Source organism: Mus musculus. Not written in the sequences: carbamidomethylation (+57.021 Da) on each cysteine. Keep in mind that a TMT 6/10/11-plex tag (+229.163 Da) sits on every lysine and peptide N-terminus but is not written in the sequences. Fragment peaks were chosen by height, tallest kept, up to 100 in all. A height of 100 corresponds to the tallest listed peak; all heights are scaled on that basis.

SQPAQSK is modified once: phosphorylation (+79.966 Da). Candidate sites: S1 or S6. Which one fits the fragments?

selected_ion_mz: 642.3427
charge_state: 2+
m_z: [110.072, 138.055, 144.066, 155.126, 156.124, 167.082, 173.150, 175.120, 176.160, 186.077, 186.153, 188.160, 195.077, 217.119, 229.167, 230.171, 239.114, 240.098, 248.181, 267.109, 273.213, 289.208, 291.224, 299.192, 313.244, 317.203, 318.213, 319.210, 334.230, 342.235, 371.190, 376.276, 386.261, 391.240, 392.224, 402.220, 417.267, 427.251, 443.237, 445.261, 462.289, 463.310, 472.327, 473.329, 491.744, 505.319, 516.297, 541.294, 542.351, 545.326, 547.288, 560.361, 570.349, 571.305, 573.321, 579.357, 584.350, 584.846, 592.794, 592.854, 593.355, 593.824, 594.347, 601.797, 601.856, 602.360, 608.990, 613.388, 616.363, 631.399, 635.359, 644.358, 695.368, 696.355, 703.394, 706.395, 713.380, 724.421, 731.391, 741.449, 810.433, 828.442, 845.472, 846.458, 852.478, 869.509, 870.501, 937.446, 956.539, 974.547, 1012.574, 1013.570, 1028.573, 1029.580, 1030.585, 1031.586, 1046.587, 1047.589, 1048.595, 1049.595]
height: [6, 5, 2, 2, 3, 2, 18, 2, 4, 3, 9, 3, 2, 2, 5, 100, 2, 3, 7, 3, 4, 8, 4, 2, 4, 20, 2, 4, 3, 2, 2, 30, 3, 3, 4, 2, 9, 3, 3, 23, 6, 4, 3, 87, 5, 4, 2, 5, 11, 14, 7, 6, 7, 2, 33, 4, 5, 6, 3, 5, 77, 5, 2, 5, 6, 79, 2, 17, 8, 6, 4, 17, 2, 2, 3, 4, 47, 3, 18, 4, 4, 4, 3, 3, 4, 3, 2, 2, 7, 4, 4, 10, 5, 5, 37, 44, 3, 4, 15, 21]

S6 is the site: SQPAQS[+79.9663]K. On the basis of b1 at 317.203 and b2 at 445.261, the site that fits is S6, not S1.

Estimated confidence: very high, 98%
Labelled peaks:
- tag ion, 230.171
- a1, 289.208
- b1, 317.203
- y1, 376.276
- a2, 417.267
- b2-18, 427.251
- b2, 445.261
- precursor-98(2+), 593.355
- y5-98, 741.449
- b6-98, 810.433
- y6-98, 869.509
- y6-98 isotope, 870.501